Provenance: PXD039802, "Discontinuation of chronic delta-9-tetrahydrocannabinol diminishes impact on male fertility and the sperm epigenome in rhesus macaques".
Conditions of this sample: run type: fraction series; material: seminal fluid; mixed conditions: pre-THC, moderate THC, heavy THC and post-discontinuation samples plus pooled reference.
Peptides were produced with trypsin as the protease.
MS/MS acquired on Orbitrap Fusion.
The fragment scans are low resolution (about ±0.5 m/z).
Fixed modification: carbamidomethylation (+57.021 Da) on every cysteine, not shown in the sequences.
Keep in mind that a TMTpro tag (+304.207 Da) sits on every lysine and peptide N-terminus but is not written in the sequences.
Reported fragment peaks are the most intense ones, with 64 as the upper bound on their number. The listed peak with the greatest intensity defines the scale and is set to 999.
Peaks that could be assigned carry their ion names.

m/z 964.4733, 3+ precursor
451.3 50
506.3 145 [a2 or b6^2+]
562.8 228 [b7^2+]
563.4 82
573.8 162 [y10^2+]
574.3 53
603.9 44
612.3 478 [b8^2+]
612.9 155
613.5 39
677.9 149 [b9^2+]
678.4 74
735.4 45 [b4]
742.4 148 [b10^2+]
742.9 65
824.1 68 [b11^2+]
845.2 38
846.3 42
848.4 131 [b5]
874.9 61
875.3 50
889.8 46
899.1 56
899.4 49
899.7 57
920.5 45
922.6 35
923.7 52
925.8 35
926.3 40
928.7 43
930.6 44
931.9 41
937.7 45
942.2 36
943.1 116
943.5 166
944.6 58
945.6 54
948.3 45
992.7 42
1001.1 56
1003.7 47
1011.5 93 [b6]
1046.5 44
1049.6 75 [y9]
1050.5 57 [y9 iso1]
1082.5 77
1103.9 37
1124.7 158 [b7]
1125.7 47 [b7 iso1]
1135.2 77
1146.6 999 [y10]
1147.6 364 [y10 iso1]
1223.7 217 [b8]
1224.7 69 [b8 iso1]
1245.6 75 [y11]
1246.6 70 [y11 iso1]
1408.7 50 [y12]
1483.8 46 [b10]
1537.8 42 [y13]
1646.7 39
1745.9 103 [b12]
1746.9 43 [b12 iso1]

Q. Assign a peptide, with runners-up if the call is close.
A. DNSNLYLVMEYVPGGEM(+15.99)FSHLR (confident)

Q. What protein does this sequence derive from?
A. cAMP-dependent protein kinase catalytic subunit gamma (PRKACG, O62846), residues 112 to 133; number of other genes with the same peptide: 1.

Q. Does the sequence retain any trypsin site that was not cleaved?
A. There are none.